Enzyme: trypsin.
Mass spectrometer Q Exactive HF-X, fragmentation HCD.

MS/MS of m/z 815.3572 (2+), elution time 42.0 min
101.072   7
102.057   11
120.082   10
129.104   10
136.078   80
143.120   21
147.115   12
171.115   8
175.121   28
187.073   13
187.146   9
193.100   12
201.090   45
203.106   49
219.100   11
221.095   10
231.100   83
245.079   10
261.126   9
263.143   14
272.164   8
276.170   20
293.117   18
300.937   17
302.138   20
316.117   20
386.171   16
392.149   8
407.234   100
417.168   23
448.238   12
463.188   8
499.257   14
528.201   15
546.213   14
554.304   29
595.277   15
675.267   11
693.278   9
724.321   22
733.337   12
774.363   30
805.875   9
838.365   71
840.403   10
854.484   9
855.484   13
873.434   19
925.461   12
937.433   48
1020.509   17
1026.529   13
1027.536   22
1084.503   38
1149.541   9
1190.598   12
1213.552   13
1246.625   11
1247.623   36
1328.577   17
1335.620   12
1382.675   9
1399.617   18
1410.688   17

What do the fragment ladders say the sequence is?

Precursor m/z 815.3572, charge 2+, neutral mass 1628.700 Da.

y series from the C-terminal end, starting value H2O + H+ (19.018):
y1 175.121: +156.103 = R
y3 448.238: +273.117 = a gap that fits C(+57.02) + L/I, or S + W (order open)
y4 595.277: +147.039 = M(+15.99)
y5 724.321: +129.044 = E
y6 838.365: +114.044 = N
y7 937.433: +99.068 = V
y8 1084.503: +147.070 = F
y9 1213.552: +129.049 = E
y10 1328.577: +115.025 = D
y11 1399.617: +71.040 = A
Last y -> MH+ (whole peptide): 230.09 = a gap that fits E + T, or M + V (order open)

b series from the N-terminal end, starting value H+ (1.007):
b2 231.100: +230.093 = a gap that fits E + T, or M + V (order open)
b3 302.138: +71.038 = A
b4 417.168: +115.030 = D
b5 546.213: +129.045 = E
b6 693.278: +147.065 = F

From these steps alone: [230.093]ADEFVNEM[Oxidation][273.117]R.

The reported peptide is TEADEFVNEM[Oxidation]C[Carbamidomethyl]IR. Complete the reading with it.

The gap of 230.093 is TE, calculated 230.090.
The gap of 273.117 is C[Carbamidomethyl]I, calculated 273.115.
The whole peptide comes to 1628.681 Da, against 1628.700 measured.

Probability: 99%
Ion assignments: 231.100 = b2, 838.365 = y6, 203.106 = a2, 937.433 = y7, 1084.503 = y8, 774.363 = y6-CH4SO, 175.121 = y1, 417.168 = b4, 724.321 = y5, 302.138 = b3, 316.117 = internal EAD, 873.434 = y7-CH4SO, 1399.617 = y11, 1328.577 = y10, 1020.509 = y8-CH4SO, 528.201 = b5-H2O, 595.277 = y4, 546.213 = b5, 1213.552 = y9, 1335.620 = y11-CH4SO, 448.238 = y3, 102.057 = Imm-E, 675.267 = b6-H2O, 120.082 = Imm-F, 693.278 = b6, 392.149 = internal DEF, 463.188 = internal ADEF